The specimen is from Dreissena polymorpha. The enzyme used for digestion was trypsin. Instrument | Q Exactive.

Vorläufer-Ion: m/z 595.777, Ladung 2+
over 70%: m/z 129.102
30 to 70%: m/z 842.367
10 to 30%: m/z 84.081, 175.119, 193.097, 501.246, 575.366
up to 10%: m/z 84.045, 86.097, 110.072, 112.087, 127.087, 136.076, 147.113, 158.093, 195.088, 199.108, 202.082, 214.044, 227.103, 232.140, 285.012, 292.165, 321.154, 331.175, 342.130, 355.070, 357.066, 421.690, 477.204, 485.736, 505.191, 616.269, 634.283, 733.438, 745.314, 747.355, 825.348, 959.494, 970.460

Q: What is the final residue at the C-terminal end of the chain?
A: Arginine, symbol R.

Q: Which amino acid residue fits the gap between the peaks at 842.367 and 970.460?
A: That is a gap of 128.093, so it matches lysine (K) (residue mass 128.095).

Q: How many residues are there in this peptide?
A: Peptide length = 9 residues.

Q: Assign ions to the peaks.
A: y1 +R (175.119) | y3 +YY (501.246) | y4 +D (616.269) | y5 +E (745.314) | y6 +P (842.367) | y6++ (421.690) | y7 +K (970.460) | y7++ (485.736) | y1-NH3 (158.093) | y2-NH3 (321.154) | y6-NH3 (825.348) | b3-H2O (331.175) | a2 (193.097) | PED internal (342.130) | PEDY internal (505.191) | imm E-H2O (84.045) | imm K-NH3 (84.081) | imm R-NH3 (112.087) | imm Y (136.076)

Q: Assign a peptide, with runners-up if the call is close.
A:
#1 GYKPEDYYR (prob. 0.99)

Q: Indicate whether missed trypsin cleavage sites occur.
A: Missed cleavages: none.

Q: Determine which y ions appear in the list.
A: y1, y3, y4, y5, y6 and y7.